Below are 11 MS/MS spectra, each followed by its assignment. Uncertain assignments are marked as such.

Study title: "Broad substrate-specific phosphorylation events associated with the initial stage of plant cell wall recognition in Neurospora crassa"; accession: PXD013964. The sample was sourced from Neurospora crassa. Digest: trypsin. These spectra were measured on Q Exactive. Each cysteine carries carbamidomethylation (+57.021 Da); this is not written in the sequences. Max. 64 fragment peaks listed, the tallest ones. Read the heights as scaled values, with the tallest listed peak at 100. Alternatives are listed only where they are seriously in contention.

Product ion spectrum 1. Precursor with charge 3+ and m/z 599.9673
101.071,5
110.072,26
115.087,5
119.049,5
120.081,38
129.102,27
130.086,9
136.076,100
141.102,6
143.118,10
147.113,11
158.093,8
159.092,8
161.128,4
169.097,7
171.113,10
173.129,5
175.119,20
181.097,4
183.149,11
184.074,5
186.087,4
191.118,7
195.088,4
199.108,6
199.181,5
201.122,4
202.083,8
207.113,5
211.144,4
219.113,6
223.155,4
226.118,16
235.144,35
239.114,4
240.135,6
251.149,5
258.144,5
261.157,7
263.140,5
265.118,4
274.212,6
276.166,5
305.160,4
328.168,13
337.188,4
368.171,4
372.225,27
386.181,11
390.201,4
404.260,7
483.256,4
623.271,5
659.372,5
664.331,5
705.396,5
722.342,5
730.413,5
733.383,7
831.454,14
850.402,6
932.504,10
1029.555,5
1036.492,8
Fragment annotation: 147.113 = y1, 372.225 = y3, 664.331 = y5, 1036.492 = y9, 263.140 = b2, 129.102 = y1-H2O, 130.086 = y1-NH3, 258.144 = y2-NH3, 483.256 = y4-H2O, 235.144 = a2, 143.118 = IG-CO internal, 171.113 = IG internal, 173.129 = SI-CO internal, 201.122 = SI internal, 223.155 = HI-CO internal, 226.118 = PQ internal, 239.114 = TH internal, 251.149 = HI internal, 368.171 = FTH-H2O internal, 386.181 = FTH internal, 101.071 = immonium Q, 110.072 = immonium H, 120.081 = immonium F, 136.076 = immonium Y
Best candidate: YVFTHIGDSIYEPQK at M+1
Match confidence: medium

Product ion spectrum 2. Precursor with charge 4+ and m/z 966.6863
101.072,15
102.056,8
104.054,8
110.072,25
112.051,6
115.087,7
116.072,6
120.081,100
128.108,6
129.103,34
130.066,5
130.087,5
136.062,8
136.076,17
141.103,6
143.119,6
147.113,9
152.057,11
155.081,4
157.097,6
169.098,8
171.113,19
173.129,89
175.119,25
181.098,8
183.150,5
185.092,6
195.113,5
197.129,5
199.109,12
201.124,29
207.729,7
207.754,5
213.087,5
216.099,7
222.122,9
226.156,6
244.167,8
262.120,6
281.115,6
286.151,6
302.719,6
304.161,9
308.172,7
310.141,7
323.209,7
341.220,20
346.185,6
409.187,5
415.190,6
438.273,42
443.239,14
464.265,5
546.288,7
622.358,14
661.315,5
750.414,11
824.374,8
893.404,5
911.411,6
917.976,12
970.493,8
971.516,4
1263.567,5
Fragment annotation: 147.113 = y1, 244.167 = y2, 341.220 = y3, 438.273 = y4, 622.358 = y6, 750.414 = y8, 970.493 = y10, 171.113 = b2, 308.172 = b3, 464.265 = b5, 824.374 = b8, 911.411 = b9, 129.103 = y1-H2O, 130.087 = y1-NH3, 226.156 = y2-H2O, 323.209 = y3-H2O, 1263.567 = y24-NH3++, 893.404 = b9-H2O, 143.119 = a2, 141.103 = AP-CO internal, 157.097 = GV internal, 169.098 = AP internal, 173.129 = SL-CO internal, 185.092 = PS internal, 195.113 = PP internal, 201.124 = SL internal, 216.099 = QS internal, 409.187 = HGVD internal, 101.072 = immonium Q, 102.056 = immonium E, 104.054 = immonium M, 110.072 = immonium H, 120.081 = immonium F, 136.076 = immonium Y
Best candidate: LGHGVDNMSLGAS[+79.9663]PMSGSHRQSVDDFEGYGAPSPPPK at M+2
Match confidence: low
Other contenders: LGHGVDNMSLGASPMSGSHRQS[+79.9663]VDDFEGYGAPSPPPK at M+2, very low; LGHGVDNMSLGASPMS[+79.9663]GSHRQSVDDFEGYGAPSPPPK at M+2, very low; LGHGVDNMSLGASPMSGS[+79.9663]HRQSVDDFEGYGAPSPPPK at M+2, very low
The doubt is over which residue is modified.

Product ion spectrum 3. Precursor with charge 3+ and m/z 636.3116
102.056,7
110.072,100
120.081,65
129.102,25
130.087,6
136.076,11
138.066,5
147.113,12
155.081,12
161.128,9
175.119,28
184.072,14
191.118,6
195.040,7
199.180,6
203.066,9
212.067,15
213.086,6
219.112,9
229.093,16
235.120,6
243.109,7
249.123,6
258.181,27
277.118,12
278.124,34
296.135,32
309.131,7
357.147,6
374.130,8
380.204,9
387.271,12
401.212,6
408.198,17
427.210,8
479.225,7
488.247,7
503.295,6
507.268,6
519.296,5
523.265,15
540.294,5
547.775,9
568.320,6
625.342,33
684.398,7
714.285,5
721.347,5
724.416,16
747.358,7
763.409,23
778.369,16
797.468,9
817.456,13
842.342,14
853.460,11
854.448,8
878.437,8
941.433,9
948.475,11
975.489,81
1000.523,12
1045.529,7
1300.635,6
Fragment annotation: 147.113 = y1, 568.320 = y6, 625.342 = y7, 724.416 = y8, 853.460 = y9, 1000.523 = y10, 229.093 = b2, 129.102 = y1-H2O, 130.087 = y1-NH3, 212.067 = b2-NH3, 309.131 = GGGH internal, 102.056 = immonium E, 110.072 = immonium H, 120.081 = immonium F
Best candidate: NNTSETGSIFEVGGGHVAK at M+3
Match confidence: fairly high
Mods: none | Theoretical neutral mass: 1902.9072 Da | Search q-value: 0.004 | Order not shown by the fragments: T3-I9, G14-A18

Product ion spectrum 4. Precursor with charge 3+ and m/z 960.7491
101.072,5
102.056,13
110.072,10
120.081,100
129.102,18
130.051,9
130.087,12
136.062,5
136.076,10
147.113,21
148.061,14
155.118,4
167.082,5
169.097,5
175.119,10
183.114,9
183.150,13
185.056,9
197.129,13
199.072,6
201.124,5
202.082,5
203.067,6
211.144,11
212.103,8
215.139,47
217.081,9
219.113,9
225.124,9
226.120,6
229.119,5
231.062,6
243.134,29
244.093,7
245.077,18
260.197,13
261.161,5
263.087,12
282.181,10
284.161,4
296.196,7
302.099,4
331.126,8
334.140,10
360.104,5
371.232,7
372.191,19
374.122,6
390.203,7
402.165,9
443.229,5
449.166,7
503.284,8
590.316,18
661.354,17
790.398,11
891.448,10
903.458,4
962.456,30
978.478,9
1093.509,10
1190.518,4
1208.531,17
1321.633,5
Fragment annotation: 147.113 = y1, 260.197 = y2, 503.284 = y4, 590.316 = y5, 661.354 = y6, 790.398 = y7, 891.448 = y8, 978.478 = y9, 1093.509 = y10, 1208.531 = y11, 243.134 = b2, 390.203 = b3, 129.102 = y1-H2O, 130.087 = y1-NH3, 371.232 = y3-H2O, 1190.518 = y11-H2O, 225.124 = b2-H2O, 372.191 = b3-H2O, 443.229 = b4-H2O, 102.056 = a1, 215.139 = a2, 185.056 = DS-H2O internal, 199.072 = DT-H2O internal, 201.124 = LD-CO internal, 202.082 = SN internal, 203.067 = DS internal, 217.081 = DT internal, 219.113 = FA internal, 229.119 = LD internal, 231.062 = DD internal, 244.093 = NE internal, 245.077 = DE internal, 261.161 = LF internal, 302.099 = ADD internal, 331.126 = SNE internal, 334.140 = FAD internal, 360.104 = DDE internal, 374.122 = DEE internal, 402.165 = EASN internal, 449.166 = FADD internal, 120.081 = immonium F
Best candidate: ELFADDEEDTLS[+79.9663]LLDDSTEASNEIK at M+1
Match confidence: low
Other contenders: ELFADDEEDT[+79.9663]LSLLDDSTEASNEIK at M+1, very low
The doubt is over which residue is modified.

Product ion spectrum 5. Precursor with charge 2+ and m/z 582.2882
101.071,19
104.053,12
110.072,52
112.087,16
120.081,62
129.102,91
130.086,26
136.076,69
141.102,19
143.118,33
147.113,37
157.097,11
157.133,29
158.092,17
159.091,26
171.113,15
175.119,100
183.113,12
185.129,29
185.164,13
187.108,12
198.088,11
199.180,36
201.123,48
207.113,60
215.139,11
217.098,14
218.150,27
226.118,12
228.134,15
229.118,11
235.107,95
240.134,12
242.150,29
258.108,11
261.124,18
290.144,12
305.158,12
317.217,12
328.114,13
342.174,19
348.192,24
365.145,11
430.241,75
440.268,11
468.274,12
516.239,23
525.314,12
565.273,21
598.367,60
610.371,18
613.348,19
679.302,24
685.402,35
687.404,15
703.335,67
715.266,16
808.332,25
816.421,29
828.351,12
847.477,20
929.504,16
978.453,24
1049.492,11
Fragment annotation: 175.119 = y1, 290.144 = y2, 516.239 = y4, 679.302 = y5, 978.453 = y8, 1049.492 = y9, 185.129 = b2, 242.150 = b3, 158.092 = y1-NH3, 157.133 = a2, 112.087 = immonium R-NH3, 136.076 = immonium Y
Best candidate: LAGIEYPEDR at M+1
Match confidence: high
Mods: none | Theoretical neutral mass: 1161.5666 Da | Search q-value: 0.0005 | Order not shown by the fragments: I4-E5, P7-E8

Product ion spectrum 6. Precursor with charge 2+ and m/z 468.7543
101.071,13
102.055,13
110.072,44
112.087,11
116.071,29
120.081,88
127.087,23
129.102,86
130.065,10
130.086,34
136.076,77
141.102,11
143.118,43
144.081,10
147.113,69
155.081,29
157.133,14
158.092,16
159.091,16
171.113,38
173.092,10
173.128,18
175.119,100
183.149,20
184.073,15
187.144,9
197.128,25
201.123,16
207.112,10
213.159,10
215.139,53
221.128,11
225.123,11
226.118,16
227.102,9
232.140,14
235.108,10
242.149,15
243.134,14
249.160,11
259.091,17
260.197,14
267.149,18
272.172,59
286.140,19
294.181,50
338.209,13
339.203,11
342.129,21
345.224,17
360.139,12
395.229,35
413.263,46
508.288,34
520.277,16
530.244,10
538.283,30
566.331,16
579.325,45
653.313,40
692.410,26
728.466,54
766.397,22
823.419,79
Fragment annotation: 147.113 = y1, 294.181 = y2, 395.229 = y3, 538.283 = y4, 653.313 = y5, 766.397 = y6, 823.419 = y7, 171.113 = b2, 129.102 = y1-H2O, 130.086 = y1-NH3, 520.277 = y4-H2O, 143.118 = a2, 286.140 = GLD internal, 342.129 = DE[+14.0157]T-H2O internal, 360.139 = DE[+14.0157]T internal, 120.081 = immonium F
Best candidate: LGLDE[+14.0157]TFK
Match confidence: fairly high
Mods: methylation on E5 | Theoretical neutral mass: 935.4964 Da | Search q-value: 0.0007 | Order not shown by the fragments: none

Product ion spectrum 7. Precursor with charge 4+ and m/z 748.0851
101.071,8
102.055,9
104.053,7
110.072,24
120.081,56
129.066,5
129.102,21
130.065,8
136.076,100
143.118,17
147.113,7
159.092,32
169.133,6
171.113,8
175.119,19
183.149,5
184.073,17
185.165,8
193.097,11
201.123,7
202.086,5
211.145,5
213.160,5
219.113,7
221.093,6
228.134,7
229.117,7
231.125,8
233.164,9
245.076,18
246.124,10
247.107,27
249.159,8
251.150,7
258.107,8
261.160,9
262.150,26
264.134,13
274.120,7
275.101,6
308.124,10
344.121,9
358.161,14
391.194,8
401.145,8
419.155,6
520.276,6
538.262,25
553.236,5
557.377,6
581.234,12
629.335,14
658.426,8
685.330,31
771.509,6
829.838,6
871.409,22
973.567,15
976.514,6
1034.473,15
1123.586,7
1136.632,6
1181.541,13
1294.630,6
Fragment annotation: 175.119 = y1, 262.150 = y2, 391.194 = y3, 538.262 = y4, 685.330 = y5, 871.409 = y6, 1034.473 = y7, 1181.541 = y8, 1294.630 = y9, 274.120 = b2-H2O, 275.101 = b2-NH3, 419.155 = b4-NH3, 581.234 = b5-H2O, 101.071 = a1, 264.134 = a2, 193.097 = GY-CO internal, 201.123 = LD-CO internal, 221.093 = GY internal, 229.117 = LD internal, 233.164 = LF-CO internal, 245.076 = DE internal, 251.150 = HL internal, 261.160 = LF internal, 308.124 = YSG internal, 102.055 = immonium E, 110.072 = immonium H, 120.081 = immonium F, 136.076 = immonium Y, 159.092 = immonium W
Best candidate: QYSGYLDDEENDKHLFYWFFESR at M+1
Match confidence: fairly high
Mods: none | Theoretical neutral mass: 2987.3039 Da | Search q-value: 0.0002 | Order not shown by the fragments: Q1-H14

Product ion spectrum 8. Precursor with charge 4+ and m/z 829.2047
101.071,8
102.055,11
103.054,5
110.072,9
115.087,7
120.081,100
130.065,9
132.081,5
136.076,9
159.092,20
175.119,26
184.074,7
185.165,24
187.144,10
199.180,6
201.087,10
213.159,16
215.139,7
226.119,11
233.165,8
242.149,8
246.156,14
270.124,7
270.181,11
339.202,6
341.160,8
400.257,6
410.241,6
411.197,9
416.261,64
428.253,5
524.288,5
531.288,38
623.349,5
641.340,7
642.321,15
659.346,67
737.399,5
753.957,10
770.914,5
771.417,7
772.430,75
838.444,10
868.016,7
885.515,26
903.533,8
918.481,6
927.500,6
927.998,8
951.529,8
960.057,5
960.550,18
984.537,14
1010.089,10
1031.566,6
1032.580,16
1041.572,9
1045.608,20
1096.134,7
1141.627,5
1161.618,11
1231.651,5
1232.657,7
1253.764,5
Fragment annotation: 175.119 = y1, 246.156 = y2, 416.261 = y4, 531.288 = y5, 659.346 = y6, 772.430 = y7, 885.515 = y8, 1032.580 = y9, 1161.618 = y10, 1232.657 = y11, 213.159 = b2, 270.181 = b3, 428.253 = b5, 838.444 = b9, 951.529 = b10, 927.998 = b19++, 1041.572 = b21++, 1141.627 = b23++, 641.340 = y6-H2O, 642.321 = y6-NH3, 410.241 = b5-H2O, 185.165 = a2, 400.257 = a5, 187.144 = TI-CO internal, 201.087 = AE internal, 215.139 = TI internal, 226.119 = PQ internal, 242.149 = QL internal, 411.197 = PQGQ internal, 623.349 = PQGQLV internal, 101.071 = immonium Q, 102.055 = immonium E, 110.072 = immonium H, 120.081 = immonium F
Best candidate: IVGASPQGQLVATILHPN[+0.9840]GNIAEFLLQDGLAR
Match confidence: low
Other contenders: IVGASPQGQLVATILHPNGNIAEFLLQDGLAR at M+1, low; IVGASPQGQLVATILHPNGN[+0.9840]IAEFLLQDGLAR, very low
A deamidated peptide is hard to tell from a heavier isotope of the unmodified one.

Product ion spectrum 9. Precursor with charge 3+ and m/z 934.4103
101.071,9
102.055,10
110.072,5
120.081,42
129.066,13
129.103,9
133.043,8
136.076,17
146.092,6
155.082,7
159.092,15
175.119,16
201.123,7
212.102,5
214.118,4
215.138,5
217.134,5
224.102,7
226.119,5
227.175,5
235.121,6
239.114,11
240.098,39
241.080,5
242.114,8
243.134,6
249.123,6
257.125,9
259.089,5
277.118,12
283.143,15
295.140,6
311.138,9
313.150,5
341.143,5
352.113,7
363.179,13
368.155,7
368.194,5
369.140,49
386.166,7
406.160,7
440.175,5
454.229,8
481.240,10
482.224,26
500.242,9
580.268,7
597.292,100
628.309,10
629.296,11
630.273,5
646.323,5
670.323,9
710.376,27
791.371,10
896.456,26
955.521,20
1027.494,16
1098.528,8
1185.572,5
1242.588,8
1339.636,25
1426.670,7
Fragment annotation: 175.119 = y1, 363.179 = y3, 500.242 = y4, 597.292 = y5, 710.376 = y6, 896.456 = y7, 1027.494 = y8, 1098.528 = y9, 1185.572 = y10, 1242.588 = y11, 1339.636 = y12, 670.323 = y12++, 1426.670 = y13, 257.125 = b2, 386.166 = b3, 646.323 = b5, 242.114 = y4-NH3++, 580.268 = y5-NH3, 239.114 = b2-H2O, 240.098 = b2-NH3, 368.155 = b3-H2O, 369.140 = b3-NH3, 481.240 = b4-H2O, 482.224 = b4-NH3, 628.309 = b5-H2O, 629.296 = b5-NH3, 791.371 = b6-H2O, 101.071 = a1, 155.082 = PG internal, 215.138 = EL-CO internal, 235.121 = PH internal, 243.134 = EL internal, 249.123 = FE-CO internal, 277.118 = FE internal, 283.143 = FY-CO internal, 311.138 = FY internal, 313.150 = PGSA internal, 406.160 = FEE internal, 630.273 = PGSAMW internal, 102.055 = immonium E, 110.072 = immonium H, 120.081 = immonium F, 133.043 = immonium C(cam), 136.076 = immonium Y, 159.092 = immonium W
Best candidate: QQELFYFEECSPGSAMWLPHGMR at M+1
Match confidence: fairly high
Mods: only the fixed ones | Theoretical neutral mass: 2799.2244 Da | Order not shown by the fragments: L4-F5, Y6-C10, G21-M22

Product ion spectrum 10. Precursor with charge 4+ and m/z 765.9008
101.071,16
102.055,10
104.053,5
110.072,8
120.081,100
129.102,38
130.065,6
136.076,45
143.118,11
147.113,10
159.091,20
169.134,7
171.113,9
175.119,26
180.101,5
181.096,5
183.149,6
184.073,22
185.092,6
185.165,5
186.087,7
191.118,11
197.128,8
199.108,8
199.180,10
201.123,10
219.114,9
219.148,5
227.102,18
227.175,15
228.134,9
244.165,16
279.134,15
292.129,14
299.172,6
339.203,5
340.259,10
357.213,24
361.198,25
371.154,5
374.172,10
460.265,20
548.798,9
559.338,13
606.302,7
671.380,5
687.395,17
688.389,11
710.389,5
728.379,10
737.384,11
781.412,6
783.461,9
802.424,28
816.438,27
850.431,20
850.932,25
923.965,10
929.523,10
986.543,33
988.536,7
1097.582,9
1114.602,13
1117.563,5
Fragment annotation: 175.119 = y1, 361.198 = y2, 460.265 = y3, 559.338 = y4, 687.395 = y5, 816.438 = y6, 929.523 = y7, 986.543 = y8, 1114.602 = y9, 357.213 = b3, 737.384 = b14++, 850.431 = b16++, 923.965 = b17++, 1097.582 = y9-NH3, 548.798 = y9-H2O++, 339.203 = b3-H2O, 728.379 = b14-H2O++, 143.118 = GL-CO internal, 171.113 = GL internal, 185.092 = PS internal, 186.087 = QG internal, 199.108 = PE-CO internal, 201.123 = SL internal, 227.102 = PE internal, 228.134 = VQ internal, 299.172 = QGL internal, 371.154 = PGTD internal, 374.172 = PEF internal, 101.071 = immonium Q, 102.055 = immonium E, 120.081 = immonium F, 159.091 = immonium W, 850.932 = b16++ isotope
Best candidate: KLDPSFKPGTDSLSPEFVQGLEQVVWR at M+1
Match confidence: high
Mods: none | Theoretical neutral mass: 3058.5764 Da | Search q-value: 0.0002 | Order not shown by the fragments: K1-D3, P4-S14, P15-E16

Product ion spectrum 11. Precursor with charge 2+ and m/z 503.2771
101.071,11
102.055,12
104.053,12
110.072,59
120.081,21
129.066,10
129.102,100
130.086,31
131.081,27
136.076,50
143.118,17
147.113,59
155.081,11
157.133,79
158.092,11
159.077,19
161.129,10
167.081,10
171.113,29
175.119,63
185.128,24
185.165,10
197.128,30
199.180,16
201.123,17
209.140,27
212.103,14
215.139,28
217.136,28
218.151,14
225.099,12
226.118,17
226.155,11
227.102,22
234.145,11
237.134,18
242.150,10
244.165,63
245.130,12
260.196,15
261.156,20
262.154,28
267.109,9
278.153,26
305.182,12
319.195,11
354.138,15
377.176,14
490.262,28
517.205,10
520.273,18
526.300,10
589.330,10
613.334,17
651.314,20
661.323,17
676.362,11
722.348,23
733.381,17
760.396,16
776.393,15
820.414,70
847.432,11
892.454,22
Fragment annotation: 147.113 = y1, 234.145 = y2, 305.182 = y3, 520.273 = y5, 651.314 = y6, 722.348 = y7, 892.454 = y9, 171.113 = b2, 129.102 = y1-H2O, 130.086 = y1-NH3, 143.118 = a2, 101.071 = immonium Q, 104.053 = immonium M
Best candidate: IGLAMSQASK
Match confidence: high
Mods: none | Theoretical neutral mass: 1004.5325 Da | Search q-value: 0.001 | Cleavage: one end was not made by the enzyme | Order not shown by the fragments: S6-Q7